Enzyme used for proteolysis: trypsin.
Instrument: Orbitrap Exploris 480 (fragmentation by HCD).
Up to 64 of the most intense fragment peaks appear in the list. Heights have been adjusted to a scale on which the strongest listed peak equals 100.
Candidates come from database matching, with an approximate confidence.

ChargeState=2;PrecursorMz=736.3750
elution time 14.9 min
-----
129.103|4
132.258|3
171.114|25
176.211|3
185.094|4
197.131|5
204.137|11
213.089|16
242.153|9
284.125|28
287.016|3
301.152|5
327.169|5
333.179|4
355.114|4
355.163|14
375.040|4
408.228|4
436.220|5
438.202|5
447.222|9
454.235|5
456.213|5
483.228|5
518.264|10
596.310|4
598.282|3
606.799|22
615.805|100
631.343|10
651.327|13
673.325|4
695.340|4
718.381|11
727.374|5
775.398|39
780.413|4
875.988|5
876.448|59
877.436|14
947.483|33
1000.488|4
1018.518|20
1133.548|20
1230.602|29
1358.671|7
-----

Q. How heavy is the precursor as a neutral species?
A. 1470.735 Da, found by subtracting 1.00728 from the m/z and multiplying the difference by 2.

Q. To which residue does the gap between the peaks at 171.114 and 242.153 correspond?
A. The interval measures 71.039 and matches alanine (A), residue mass 71.037.

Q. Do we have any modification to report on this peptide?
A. No modification to report.

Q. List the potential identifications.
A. IGAPDAATGSLANEGK
Probability correct: 0.99

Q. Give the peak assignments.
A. y1-H2O = 129.103, b2 = 171.114, internal PD-CO = 185.094, y2 = 204.137, internal PD = 213.089, b3 = 242.153, internal APD = 284.125, internal AATG = 301.152, y3 = 333.179, internal APDA = 355.163, b5-H2O = 436.220, y4 = 447.222, b5 = 454.235, internal PDAAT = 456.213, y5 = 518.264, b7 = 596.310, y13-H2O++ = 606.799, y13++ = 615.805, y6 = 631.343, y14++ = 651.327, y7 = 718.381, p-H2O++ = 727.374, y8 = 775.398, y9 = 876.448, y10 = 947.483, y11 = 1018.518, y12 = 1133.548, y13 = 1230.602, y15 = 1358.671